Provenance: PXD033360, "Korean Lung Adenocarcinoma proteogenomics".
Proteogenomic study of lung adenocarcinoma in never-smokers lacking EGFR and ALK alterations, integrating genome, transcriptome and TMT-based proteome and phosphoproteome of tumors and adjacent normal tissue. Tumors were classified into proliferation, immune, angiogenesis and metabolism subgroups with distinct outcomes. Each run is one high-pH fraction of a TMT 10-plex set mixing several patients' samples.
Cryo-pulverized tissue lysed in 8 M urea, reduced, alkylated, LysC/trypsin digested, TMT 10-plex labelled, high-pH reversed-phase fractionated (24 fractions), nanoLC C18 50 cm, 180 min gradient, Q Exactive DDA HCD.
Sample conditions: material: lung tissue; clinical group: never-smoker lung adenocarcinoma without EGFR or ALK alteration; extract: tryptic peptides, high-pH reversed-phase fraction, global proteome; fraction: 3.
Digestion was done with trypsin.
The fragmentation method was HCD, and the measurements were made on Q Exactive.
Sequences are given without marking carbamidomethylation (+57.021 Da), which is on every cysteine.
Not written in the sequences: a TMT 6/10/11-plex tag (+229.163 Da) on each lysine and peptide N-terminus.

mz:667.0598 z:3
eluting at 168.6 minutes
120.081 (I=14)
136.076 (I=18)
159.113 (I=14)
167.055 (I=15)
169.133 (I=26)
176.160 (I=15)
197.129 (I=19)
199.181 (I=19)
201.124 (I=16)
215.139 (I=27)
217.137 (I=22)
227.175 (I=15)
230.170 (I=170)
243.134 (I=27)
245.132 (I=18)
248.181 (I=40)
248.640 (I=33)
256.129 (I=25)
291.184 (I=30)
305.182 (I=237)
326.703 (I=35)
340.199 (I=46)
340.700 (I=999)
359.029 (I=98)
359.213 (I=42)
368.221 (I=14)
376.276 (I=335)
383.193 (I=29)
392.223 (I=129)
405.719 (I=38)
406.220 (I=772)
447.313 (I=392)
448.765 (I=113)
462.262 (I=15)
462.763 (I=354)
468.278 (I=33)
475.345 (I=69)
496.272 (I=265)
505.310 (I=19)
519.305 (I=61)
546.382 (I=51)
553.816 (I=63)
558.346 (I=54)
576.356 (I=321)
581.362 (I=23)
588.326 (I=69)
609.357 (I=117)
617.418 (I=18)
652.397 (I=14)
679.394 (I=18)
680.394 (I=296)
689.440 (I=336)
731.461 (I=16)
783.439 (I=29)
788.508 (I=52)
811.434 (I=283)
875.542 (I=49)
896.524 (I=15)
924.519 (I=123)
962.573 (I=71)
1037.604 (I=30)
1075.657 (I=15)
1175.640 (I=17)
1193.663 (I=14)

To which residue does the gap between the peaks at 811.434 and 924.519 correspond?
Measured gap 113.085 versus residue mass 113.084: a match to leucine or isoleucine (L/I).

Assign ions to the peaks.
376.276: y1, 447.313: y2, 576.356: y3, 689.440: y4, 788.508: y5, 875.542: y6, 962.573: y7, 1075.657: y8, 359.213: b1, 496.272: b2, 248.640: b2^2, 609.357: b3, 305.182: b3^2, 680.394: b4, 340.700: b4^2, 811.434: b5, 406.220: b5^2, 924.519: b6, 462.763: b6^2, 1037.604: b7, 519.305: b7^2, 558.346: y3-H2O, 553.816: b8-H2O^2, 1193.663: b9-H2O, 468.278: a2, 581.362: a3, 652.397: a4, 783.439: a5, 896.524: a6, 199.181: internal-LL-CO, 201.124: internal-LS, 215.139: internal-LE-CO, 217.137: internal-ML-CO, 227.175: internal-LL, 243.134: internal-LE, 245.132: internal-ML, 230.170: whole tag

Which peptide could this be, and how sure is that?
EHLAMLLSSVLEAK 99%

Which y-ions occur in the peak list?
y1, y2, y3, y4, y5, y6, y7 and y8.

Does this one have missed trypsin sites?
Missed sites: 0.